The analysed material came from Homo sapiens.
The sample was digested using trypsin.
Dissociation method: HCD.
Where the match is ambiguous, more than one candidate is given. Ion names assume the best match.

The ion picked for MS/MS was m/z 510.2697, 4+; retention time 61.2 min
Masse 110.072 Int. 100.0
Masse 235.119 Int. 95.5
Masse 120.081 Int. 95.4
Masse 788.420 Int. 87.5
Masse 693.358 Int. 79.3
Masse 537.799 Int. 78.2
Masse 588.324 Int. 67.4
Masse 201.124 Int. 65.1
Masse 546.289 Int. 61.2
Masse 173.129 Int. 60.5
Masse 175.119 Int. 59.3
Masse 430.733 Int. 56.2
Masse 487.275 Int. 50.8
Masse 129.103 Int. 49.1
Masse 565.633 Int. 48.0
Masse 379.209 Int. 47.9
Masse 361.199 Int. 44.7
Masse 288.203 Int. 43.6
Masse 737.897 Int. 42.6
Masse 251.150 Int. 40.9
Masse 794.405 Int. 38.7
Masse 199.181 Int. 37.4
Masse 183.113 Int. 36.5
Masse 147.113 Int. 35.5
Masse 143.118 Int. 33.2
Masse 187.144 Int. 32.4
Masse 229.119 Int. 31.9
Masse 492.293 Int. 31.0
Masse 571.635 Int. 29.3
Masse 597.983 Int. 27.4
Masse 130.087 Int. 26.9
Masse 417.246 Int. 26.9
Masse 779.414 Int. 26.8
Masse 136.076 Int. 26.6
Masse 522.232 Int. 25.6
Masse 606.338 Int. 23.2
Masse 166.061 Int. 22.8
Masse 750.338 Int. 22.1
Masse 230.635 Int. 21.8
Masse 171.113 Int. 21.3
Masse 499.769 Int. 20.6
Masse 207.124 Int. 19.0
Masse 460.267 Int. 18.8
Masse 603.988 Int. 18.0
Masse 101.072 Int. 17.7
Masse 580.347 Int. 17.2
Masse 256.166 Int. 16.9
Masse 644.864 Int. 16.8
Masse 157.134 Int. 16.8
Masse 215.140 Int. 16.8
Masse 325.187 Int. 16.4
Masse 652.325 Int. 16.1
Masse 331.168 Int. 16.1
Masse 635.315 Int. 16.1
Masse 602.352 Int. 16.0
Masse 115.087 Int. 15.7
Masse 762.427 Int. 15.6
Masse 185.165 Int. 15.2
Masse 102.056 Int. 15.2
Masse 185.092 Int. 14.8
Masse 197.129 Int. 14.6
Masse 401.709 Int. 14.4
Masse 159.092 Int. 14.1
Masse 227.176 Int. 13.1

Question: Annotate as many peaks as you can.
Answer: 102.056 (imm(E)), 110.072 (imm(H)), 175.119 (y1), 201.124 (a2), 229.119 (b2), 230.635 (y3 2+), 325.187 (y8 3+), 430.733 (y7 2+), 460.267 (y3), 487.275 (y8 2+), 522.232 (int. PHTGE), 537.799 (y9 2+), 571.635 (y15 3+), 588.324 (y10 2+), 603.988 (y16 3+), 635.315 (int. PHTGEL), 644.864 (y11 2+), 737.897 (y13 2+), 750.338 (b7), 779.414 (y14-H2O 2+), 788.420 (y14 2+)

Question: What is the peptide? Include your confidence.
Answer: LDPHTGELTTLTALDRER, confident

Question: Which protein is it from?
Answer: Protocadherin Fat 2 (FAT2, Q9NYQ8), residues 3060 to 3077.

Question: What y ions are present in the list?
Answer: y1, y3, y7, y8, y9, y10, y11, y13, y14, y15 and y16.